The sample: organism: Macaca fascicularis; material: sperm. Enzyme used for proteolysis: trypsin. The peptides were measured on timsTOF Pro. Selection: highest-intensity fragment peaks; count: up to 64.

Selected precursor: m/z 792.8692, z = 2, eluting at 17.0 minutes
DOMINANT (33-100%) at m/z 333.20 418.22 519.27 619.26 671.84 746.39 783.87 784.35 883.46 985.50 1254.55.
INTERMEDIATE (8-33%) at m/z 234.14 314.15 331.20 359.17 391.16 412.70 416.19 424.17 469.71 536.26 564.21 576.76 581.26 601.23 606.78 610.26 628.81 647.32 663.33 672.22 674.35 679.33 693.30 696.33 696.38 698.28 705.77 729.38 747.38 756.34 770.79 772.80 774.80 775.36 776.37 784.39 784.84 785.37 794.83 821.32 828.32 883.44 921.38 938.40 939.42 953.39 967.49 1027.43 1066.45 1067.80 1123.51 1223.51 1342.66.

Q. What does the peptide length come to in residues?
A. 14 amino acid residues.

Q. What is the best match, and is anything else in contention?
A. [Gln->pyro-Glu]-QMPNFTHVQTSPSK (0.99)

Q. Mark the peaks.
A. 234.14 -> y(2) | 331.20 -> y(3) | 418.22 -> y(4) | 519.27 -> y(5) | 647.32 -> y(6) | 746.39 -> y(7) | 883.46 -> y(8) | 1342.66 -> y(12) | 671.84 -> y(12)(2+) | 938.40 -> b(8) | 469.71 -> b(8)(2+) | 1066.45 -> b(9) | 1254.55 -> b(11) | 729.38 -> y(7)-17 | 967.49 -> y(9)-17 | 663.33 -> y(12)-17(2+) | 821.32 -> b(7)-18 | 921.38 -> b(8)-17 | 619.26 -> b(11)-17(2+) | 783.87 -> parent-18(2+) | 784.35 -> parent-17(2+) | 359.17 -> PNF internal

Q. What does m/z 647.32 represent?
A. The peak at m/z 647.32 is y(6): the last 6 residues (QTSPSK), charge 1+.